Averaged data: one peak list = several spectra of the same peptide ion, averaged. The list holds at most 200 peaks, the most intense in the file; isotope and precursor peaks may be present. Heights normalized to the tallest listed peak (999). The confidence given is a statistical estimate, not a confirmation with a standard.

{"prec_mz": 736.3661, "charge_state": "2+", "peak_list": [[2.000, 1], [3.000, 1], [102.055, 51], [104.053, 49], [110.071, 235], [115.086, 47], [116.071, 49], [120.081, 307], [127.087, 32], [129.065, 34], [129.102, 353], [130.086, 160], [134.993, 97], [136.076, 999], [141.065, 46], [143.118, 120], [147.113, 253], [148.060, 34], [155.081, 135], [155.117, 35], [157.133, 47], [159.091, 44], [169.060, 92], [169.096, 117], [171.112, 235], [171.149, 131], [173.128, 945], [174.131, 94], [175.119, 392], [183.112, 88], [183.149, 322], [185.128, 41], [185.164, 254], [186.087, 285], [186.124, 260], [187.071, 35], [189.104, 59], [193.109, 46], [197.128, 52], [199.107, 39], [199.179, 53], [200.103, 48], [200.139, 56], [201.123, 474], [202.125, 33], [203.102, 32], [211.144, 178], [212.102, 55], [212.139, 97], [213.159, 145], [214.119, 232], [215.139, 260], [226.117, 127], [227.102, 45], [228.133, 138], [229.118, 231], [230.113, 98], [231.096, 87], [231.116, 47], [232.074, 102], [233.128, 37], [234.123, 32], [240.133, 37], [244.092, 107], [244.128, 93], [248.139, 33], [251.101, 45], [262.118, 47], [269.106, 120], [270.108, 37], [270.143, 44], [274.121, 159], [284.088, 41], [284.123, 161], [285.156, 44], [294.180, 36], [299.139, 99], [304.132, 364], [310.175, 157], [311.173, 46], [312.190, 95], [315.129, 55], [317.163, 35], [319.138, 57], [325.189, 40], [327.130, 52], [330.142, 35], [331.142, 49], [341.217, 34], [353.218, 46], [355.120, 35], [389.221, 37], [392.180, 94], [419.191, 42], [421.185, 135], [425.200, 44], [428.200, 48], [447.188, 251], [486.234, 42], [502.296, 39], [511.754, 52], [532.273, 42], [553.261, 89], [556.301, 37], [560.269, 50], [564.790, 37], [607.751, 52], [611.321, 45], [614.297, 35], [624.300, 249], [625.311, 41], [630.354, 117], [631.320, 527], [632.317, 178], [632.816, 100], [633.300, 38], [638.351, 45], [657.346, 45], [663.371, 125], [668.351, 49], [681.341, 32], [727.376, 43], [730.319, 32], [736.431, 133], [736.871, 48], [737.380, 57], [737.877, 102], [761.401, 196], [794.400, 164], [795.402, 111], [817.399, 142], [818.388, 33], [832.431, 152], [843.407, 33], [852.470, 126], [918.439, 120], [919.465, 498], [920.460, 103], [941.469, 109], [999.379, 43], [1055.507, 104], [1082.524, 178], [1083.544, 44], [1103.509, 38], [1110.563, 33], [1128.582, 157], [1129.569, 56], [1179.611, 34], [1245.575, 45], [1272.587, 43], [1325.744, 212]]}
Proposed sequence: SICLNFGIAQDYK
Confidence: 99%
PTMs: none
Chemical formula: C66H102N16O20S
Labelled peaks: 147.113 is y(1)+ +K, 310.175 is y(2)+ +Y, 425.200 is y(3)+ +D, 553.261 is y(4)+ +Q, 624.300 is y(5)+ +A, 794.400 is y(7)+ +GI, 941.469 is y(8)+ +F, 1055.507 is y(9)+ +N, 201.123 is b(2)+ +SI, 304.132 is b(3)+ +C, 919.465 is b(9)+, 129.102 is y(1)-H2O+, 130.086 is y(1)-NH3+, 183.112 is b(2)-H2O+, 173.128 is a(2)+, 315.129 is int AQD, 319.138 is int NFG, 331.142 is int CLN, 389.221 is int FGIA, 120.081 is immonium F, 136.076 is immonium Y, 174.131 is a(2)+ iso1, 202.125 is b(2)+ iso1, 311.173 is y(2)+ iso1, 625.311 is y(5)+ iso1, 795.402 is y(7)+ iso1, 920.460 is b(9)+ iso1

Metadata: Sample organism: Escherichia coli. Precursor fragmentation: HCD.